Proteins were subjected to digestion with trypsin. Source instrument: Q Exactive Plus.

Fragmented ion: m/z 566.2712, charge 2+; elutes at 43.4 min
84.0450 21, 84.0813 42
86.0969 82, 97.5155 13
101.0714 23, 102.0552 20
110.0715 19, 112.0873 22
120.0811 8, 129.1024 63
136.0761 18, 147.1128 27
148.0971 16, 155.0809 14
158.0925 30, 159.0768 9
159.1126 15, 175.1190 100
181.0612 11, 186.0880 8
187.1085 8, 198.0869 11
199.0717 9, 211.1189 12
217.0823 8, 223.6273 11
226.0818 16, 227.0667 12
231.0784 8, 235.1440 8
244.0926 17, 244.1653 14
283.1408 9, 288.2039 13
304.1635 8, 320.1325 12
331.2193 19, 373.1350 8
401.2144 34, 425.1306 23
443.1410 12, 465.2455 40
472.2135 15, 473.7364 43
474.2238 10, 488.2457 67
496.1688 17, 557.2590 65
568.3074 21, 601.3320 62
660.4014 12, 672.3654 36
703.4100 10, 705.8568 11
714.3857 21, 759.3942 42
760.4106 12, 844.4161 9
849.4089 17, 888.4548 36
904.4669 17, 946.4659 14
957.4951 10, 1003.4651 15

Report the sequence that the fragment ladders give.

Precursor at m/z 566.2712 and 2+, hence neutral mass 1130.528 Da.

Take water plus a proton (19.018) as the start and read the y series from the C-terminus:
y1 175.1190: +156.1012 = R
y2 304.1635: +129.0445 = E
y3 401.2144: +97.0509 = P
y4 488.2457: +87.0313 = S
y5 601.3320: +113.0863 = L/I
y6 672.3654: +71.0334 = A
y7 759.3942: +87.0288 = S
y8 888.4548: +129.0606 = E
y9 1003.4651: +115.0103 = D
Subtracting the last y ion from MH+: 128.07 = Q

b ladder (N-terminus first), start = proton (1.007):
b2 244.0926: +243.0853 = a gap, perhaps D + Q, or E + N, or G + W
b3 373.1350: +129.0424 = E

The peptide matched here is QDESALSPER; its mass is calculated as 1130.520 Da. These steps cannot tell L from I.

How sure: fairly confident, 90%
Ions assigned: Imm-E-H2O (84.0450) | Imm-L/I (86.0969) | a(1) (101.0714) | Imm-E (102.0552) | Imm-R-NH3 (112.0873) | y(1)-NH3 (158.0925) | int(SA) (159.0768) | y(1) (175.1190) | int(ES-H2O) (199.0717) | int(ES) (217.0823) | b(2)-H2O (226.0818) | b(2)-NH3 (227.0667) | b(2) (244.0926) | y(2) (304.1635) | b(3) (373.1350) | y(3) (401.2144) | b(4)-NH3 (443.1410) | y(4) (488.2457) | prec-H2O++ (557.2590) | y(5) (601.3320) | y(6) (672.3654) | y(7) (759.3942) | y(8) (888.4548) | y(9) (1003.4651)
Apparently also in the isolation window: AREDSATILR, charge 2, m/z 566.31; its peaks: y(2) (288.2039) | b(4) (472.2135) | y(6) (660.4014) | b(8) (844.4161) | y(8) (904.4669) | b(9) (957.4951)